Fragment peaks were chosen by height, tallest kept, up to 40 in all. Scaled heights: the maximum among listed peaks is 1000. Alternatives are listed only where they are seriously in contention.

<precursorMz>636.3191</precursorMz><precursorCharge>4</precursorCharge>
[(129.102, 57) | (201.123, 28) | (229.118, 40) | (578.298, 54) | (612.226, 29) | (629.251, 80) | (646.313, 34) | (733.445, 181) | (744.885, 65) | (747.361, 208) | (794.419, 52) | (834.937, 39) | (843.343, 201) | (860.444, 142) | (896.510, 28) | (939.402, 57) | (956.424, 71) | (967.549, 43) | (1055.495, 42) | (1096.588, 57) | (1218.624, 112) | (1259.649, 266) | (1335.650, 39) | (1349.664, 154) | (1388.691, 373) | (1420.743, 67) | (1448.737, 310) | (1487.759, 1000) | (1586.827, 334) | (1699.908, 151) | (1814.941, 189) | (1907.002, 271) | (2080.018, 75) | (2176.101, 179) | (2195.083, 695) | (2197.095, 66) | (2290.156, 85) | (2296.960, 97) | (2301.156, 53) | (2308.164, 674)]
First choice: VNDGENVDLVVEYEAYPKPVHR, 99%
Theoretical neutral mass: 2541.2500 Da
Intensity explained: 48%
Cleavages seen: 11 of 21
Neutral mass: 2541.247 Da
Stretches of unproven order: V1-N6, P17-R22
Peak labels: 201.123 internal DL-CO, 229.118 internal DL, 612.226 b6-NH3, 629.251 b6, 733.445 y6, 843.343 b8, 896.510 y7, 939.402 b9-NH3, 956.424 b9, 967.549 y8, 1055.495 b10, 1096.588 y9, 1259.649 y10, 1388.691 y11, 1487.759 y12, 1586.827 y13, 1699.908 y14, 1814.941 y15, 2197.095 y19-NH3

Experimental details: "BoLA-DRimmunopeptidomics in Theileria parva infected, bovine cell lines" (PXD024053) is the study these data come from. This sample is of Bos taurus origin. The peptides were measured without protease digestion.